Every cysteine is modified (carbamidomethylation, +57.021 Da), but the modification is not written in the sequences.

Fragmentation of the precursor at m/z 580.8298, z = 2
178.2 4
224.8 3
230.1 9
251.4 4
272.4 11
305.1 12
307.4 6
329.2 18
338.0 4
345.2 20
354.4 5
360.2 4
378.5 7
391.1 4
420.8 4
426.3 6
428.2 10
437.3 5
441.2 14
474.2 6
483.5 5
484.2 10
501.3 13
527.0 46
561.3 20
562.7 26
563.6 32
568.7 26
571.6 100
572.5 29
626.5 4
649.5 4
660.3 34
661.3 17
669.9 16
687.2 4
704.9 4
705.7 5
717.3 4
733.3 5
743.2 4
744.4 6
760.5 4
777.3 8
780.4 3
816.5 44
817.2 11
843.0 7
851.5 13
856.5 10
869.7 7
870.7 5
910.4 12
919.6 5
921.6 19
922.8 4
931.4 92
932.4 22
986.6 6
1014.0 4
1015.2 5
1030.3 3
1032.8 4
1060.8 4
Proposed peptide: TKDGVVE[Methyl]ITGK (90%)
Modified residues: methylation on E7
Formula: C50H89N13O18
Calculated mass: 1159.6449 Da
Precursor error: +0.2 ppm
Explained intensity: 48%
Bond coverage: 6 of 10
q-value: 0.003
Peaks accounted for: 230.1 -> b2, 272.4 -> y5-H2O++, 305.1 -> y3, 345.2 -> b3, 484.2 -> b5-NH3, 501.3 -> b5, 561.3 -> y5, 571.6 -> parent-H2O++, 660.3 -> y6, 661.3 -> y6 isotope, 743.2 -> b7, 816.5 -> y8, 856.5 -> b8, 931.4 -> y9, 932.4 -> y9 isotope

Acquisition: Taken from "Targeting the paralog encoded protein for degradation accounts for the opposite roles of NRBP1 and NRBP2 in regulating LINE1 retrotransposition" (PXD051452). The specimen is from Homo sapiens. The sample: strain: MCF-7; material: cells; extract: immunoprecipitate, in-gel trypsin digest. Cleavage enzyme: trypsin. Fragments were measured at unit resolution, so match them within 0.5 m/z.